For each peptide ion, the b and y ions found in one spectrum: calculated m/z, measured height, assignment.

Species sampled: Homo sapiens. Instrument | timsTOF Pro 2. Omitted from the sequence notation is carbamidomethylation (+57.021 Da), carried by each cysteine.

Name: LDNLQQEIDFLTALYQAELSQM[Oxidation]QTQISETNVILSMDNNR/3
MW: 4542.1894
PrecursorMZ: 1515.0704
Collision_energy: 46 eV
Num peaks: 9
403.205 359 y3+
584.304 505 b5+
736.304 719 y6+
841.405 618 b7+
849.388 696 y7+
962.472 292 y8+
1163.044 853 y20++
1216.584 370 b10+
1219.586 999 y21++

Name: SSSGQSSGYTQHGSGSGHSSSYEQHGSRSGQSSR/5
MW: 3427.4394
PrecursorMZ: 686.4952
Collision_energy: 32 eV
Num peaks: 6
447.183 999 b5+
678.269 616 b8+
783.356 562 y14++
826.872 651 y15++
870.388 250 y16++
942.380 437 b10+

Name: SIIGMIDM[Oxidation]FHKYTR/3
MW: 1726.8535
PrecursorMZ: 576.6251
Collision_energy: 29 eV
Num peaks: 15
276.167 663 y2+
439.230 435 y3+
499.747 722 y7++
502.269 228 b5+
557.261 752 y8++
567.325 811 y4+
613.803 959 y9++
679.323 841 y10++
704.384 890 y5+
707.834 999 y11++
764.376 801 y12++
851.452 692 y6+
998.488 257 y7+
1113.515 485 y8+
1226.599 752 y9+